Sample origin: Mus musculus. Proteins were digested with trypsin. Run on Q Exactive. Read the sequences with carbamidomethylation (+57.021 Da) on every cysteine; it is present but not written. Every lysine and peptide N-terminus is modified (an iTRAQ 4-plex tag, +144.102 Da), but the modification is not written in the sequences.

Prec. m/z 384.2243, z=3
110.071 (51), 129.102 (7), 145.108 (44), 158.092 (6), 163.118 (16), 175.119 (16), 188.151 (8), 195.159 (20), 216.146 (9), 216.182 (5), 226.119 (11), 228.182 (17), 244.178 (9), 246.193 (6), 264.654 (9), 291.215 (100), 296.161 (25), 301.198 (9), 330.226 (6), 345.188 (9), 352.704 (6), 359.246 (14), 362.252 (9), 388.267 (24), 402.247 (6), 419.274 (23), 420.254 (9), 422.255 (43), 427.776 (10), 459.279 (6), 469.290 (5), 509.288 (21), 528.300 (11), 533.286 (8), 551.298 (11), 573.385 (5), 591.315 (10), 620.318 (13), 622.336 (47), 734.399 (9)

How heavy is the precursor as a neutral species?
With 1.00728 as the proton mass, (m/z − 1.00728) × 3 = 1149.651 Da.

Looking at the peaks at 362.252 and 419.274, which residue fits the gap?
The residue mass of glycine (G) is 57.021, which matches the gap of 57.022.

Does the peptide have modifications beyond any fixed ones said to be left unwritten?
Modifications to report: none.

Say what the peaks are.
291.215 is y1 +K; 362.252 is y2 +A; 419.274 is y3 +G; 459.279 is b3 +RTG; 402.247 is y3-NH3; 145.108 is whole tag

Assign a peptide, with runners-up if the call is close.
  RTGCIGAK | confident

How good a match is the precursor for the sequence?
The calculated m/z equals 384.2250; accordingly, the error equals -1.8 ppm.

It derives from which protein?
Large ribosomal subunit protein uL5 (Rpl11, Q9CXW4), residues 147 to 154.

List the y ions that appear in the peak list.
y1, y2 and y3.

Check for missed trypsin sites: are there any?
1 altogether: after R1.